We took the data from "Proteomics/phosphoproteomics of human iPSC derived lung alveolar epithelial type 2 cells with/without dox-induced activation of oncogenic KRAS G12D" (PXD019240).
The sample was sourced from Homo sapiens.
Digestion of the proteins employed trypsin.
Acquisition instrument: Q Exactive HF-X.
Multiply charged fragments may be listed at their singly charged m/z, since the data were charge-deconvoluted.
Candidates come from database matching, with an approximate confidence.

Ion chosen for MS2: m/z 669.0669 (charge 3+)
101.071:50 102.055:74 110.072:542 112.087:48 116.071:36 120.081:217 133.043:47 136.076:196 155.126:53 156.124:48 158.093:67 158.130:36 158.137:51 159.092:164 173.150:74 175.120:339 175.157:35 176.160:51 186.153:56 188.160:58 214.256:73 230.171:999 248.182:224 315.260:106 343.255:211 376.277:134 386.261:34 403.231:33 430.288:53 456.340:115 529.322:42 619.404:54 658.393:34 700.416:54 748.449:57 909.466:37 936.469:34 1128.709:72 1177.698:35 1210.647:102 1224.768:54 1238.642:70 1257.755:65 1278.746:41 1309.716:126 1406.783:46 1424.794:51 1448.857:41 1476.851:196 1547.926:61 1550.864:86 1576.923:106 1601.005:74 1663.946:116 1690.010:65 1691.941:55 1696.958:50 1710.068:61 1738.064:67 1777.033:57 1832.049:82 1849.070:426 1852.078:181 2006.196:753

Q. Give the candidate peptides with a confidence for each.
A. (tmt)-LLYEEAK(tmt)GNVLAAR
Estimated confidence: 0.99

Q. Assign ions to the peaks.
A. imm E at 102.055, imm R-NH3 at 112.087, imm Y at 136.076, y1-NH3 at 158.093, y1 at 175.120, cleaved tag at 230.171, a1 at 315.260, b1 at 343.255, b2 at 456.340, b3 at 619.404, y7 at 700.416, b4 at 748.449, y9 at 1128.709, y10 at 1257.755, a9 at 1448.857, b9 at 1476.851

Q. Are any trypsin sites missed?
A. Missed cleavage count: 1; located after K7.

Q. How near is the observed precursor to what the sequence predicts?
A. The expected m/z is 669.0664, making the error +0.8 ppm.

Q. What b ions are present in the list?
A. b1, b2, b3, b4 and b9.

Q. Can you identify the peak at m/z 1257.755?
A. At m/z 1257.755: y10, corresponding to the last 10 residues (EAKGNVLAAR), charge 1+.